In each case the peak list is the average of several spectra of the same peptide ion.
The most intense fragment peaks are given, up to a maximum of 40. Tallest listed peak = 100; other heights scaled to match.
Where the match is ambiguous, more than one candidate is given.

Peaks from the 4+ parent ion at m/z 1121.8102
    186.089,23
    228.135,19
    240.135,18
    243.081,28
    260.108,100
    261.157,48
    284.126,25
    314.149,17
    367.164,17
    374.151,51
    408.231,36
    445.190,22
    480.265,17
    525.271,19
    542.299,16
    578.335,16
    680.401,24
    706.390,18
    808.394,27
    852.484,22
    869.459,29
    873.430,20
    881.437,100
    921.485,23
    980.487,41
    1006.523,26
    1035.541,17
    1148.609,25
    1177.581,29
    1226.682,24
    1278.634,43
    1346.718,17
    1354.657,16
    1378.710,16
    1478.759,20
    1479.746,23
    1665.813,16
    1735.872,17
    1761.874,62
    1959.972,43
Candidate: MQNAGSLVVLGSIN(+0.98)ADHILN(+0.98)LQSFPTPGETVTGNHYQVAFGGK
Conf.: favoured, 80%
Other candidates: nothing close
Fragment ions: {"186.09": "NA internal", "228.14": "QV internal", "240.14": "y5^2+", "243.08": "b2-NH3", "260.11": "b2", "261.16": "y3", "284.13": "PGE internal", "314.15": "QNA internal", "374.15": "b3", "408.23": "y4", "445.19": "b4", "578.34": "y6", "706.39": "y7", "869.46": "y8", "881.44": "y17^2+", "980.49": "y19^2+", "1006.52": "y9", "1177.58": "y11", "1278.63": "y12", "1478.76": "y14", "1479.75": "y14 M+1", "1761.87": "y17", "1959.97": "y19"}

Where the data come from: Sample from Escherichia coli. These are HCD spectra.